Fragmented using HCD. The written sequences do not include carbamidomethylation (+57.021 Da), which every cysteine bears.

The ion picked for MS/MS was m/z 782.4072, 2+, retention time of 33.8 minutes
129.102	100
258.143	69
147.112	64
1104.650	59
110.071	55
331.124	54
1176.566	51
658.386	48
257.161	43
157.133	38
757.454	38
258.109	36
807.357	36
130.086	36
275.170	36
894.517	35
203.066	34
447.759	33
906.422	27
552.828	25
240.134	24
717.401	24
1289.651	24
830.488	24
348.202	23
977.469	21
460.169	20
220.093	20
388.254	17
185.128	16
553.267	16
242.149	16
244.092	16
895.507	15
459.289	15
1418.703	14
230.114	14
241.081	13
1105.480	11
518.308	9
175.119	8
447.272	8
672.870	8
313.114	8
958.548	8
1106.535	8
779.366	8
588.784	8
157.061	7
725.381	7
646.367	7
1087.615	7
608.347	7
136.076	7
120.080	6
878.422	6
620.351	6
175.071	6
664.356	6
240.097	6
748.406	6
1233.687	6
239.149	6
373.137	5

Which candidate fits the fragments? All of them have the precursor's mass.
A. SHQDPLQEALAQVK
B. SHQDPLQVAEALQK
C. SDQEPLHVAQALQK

C

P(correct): 0.99
Assignments: 147.112 = y1 | 275.170 = y2 | 388.254 = y3 | 459.289 = y4 | 658.386 = y6 | 757.454 = y7 | 894.517 = y8 | 447.759 = y8^2+ | 1104.650 = y10 | 552.828 = y10^2+ | 1233.687 = y11 | 203.066 = b2 | 331.124 = b3 | 460.169 = b4 | 807.357 = b7 | 906.422 = b8 | 977.469 = b9 | 553.267 = b10^2+ | 1176.566 = b11 | 588.784 = b11^2+ | 1289.651 = b12 | 129.102 = y1-H2O | 130.086 = y1-NH3 | 257.161 = y2-H2O | 258.143 = y2-NH3 | 1087.615 = y10-NH3 | 608.347 = y11-H2O^2+ | 672.870 = y12-NH3^2+ | 313.114 = b3-H2O | 175.071 = a2 | 779.366 = a7 | 157.133 = int. AL-CO | 185.128 = int. AL | 230.114 = int. QE-CO | 240.097 = int. QE-H2O | 242.149 = int. LQ | 244.092 = int. DQ | 258.109 = int. QE | 348.202 = int. PLH | 373.137 = int. DQE | 447.272 = int. PLHV | 518.308 = int. PLHVA | 646.367 = int. PLHVAQ | 110.071 = immonium H